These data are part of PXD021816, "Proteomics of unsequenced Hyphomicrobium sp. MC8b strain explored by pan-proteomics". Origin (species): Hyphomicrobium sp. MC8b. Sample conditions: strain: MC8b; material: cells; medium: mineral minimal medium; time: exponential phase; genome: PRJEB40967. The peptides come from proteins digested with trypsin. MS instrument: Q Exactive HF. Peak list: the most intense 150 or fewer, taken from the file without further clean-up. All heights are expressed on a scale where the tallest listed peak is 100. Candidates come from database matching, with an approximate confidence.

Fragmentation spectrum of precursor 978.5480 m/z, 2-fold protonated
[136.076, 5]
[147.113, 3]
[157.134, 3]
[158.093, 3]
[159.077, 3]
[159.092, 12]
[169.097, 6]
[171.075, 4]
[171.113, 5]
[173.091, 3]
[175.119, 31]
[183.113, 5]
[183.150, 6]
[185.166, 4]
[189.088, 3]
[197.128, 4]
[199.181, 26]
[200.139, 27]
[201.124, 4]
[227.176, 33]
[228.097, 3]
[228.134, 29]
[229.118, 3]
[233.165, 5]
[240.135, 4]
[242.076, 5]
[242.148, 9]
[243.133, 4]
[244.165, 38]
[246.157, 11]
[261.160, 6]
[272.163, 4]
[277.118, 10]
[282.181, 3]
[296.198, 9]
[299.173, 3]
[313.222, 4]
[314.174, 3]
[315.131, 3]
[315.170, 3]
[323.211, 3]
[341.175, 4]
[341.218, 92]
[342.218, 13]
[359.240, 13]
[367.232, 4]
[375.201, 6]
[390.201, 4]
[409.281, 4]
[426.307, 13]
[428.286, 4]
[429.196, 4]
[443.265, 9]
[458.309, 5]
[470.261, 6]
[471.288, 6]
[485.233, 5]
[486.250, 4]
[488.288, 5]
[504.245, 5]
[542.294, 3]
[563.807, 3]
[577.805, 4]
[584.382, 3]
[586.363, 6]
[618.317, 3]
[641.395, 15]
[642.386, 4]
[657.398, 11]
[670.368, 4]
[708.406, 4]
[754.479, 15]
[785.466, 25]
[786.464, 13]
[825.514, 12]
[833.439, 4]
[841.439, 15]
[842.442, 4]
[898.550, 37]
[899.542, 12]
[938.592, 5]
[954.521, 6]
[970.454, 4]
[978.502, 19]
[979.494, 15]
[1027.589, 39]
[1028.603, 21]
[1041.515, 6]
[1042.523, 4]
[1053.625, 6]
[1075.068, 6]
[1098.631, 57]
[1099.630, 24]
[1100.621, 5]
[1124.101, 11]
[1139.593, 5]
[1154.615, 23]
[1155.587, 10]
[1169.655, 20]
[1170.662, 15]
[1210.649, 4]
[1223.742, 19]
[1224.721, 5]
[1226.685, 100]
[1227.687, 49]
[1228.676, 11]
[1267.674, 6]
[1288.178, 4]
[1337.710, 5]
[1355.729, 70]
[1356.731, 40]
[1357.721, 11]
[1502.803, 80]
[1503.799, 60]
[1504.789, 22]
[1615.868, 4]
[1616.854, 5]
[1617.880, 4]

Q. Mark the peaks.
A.
175.119,y1 +R
246.157,y2 +A
359.240,y3 +I
458.309,y4 +V
586.363,y5 +Q
657.398,y6 +A
785.466,y7 +Q
898.550,y8 +I
1027.589,y9 +E
1098.631,y10 +A
1169.655,y11 +A
1226.685,y12 +G
1355.729,y13 +E
1502.803,y14 +F
1615.868,y15 +I
227.176,b2 +IL
341.218,b3 +N
158.093,y1-NH3
1337.710,y13-H2O
323.211,b3-H2O
841.439,b8-NH3
1041.515,b10-NH3
1154.615,b11-NH3
199.181,a2
313.222,a3
200.139,LN-CO internal
228.134,LN internal
233.165,IF-CO internal
242.148,IQ internal
243.133,EI internal
261.160,IF internal
277.118,FE internal
299.173,AQV internal
314.174,AEI internal
375.201,NIF internal
390.201,IFE internal
488.288,LNIF internal
504.245,NIFE internal
786.464,y7 isotope
842.442,b8-NH3 isotope
1042.523,b10-NH3 isotope
1099.630,y10 isotope
1170.662,y11 isotope
1227.687,y12 isotope
1356.731,y13 isotope
1503.799,y14 isotope

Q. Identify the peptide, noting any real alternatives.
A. ILNIFEGAAEIQAQVIAR 0.99

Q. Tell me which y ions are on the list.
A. y1, y2, y3, y4, y5, y6, y7, y8, y9, y10, y11, y12, y13, y14 and y15.

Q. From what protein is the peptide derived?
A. (2S)-methylsuccinyl-CoA dehydrogenase (SAMN04488557_0101, A0A1I7MTN7, Hyphomicrobium facile), residues 535 to 552; number of other genes with the same peptide: 1.